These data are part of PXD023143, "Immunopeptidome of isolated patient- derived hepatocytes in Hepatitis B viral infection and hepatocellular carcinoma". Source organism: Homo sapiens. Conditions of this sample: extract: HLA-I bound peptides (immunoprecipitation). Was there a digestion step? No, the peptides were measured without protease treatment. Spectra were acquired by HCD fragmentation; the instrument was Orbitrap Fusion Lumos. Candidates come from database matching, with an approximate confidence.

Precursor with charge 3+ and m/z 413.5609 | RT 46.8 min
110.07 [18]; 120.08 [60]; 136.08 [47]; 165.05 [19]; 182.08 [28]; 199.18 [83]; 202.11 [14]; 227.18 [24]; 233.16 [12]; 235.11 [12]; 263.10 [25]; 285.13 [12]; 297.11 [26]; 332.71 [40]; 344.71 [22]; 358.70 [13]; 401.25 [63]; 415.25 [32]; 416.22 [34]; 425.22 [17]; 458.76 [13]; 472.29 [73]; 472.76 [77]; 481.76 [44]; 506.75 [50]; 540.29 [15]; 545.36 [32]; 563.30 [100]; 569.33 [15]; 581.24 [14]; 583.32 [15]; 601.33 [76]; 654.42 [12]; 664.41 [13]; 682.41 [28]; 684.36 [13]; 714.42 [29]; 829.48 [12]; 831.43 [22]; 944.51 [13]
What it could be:
- ILFRKHFDY (very strong, 99%)
Modifications: none; Theoretical neutral mass: 1237.6608 Da; Share of listed intensity explained: 39%; Bond coverage: 5 of 8; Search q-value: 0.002; Protein's organism: Homo sapiens; Neutral mass: 1237.661 Da
Peak assignments: 110.07 is immonium H, 120.08 is immonium F, 136.08 is immonium Y, 182.08 is y1, 199.18 is a2, 227.18 is b2, 297.11 is y2, 506.75 is y7^2, 545.36 is int. LFRK, 563.30 is y8^2, 569.33 is int. FRKH, 581.24 is y4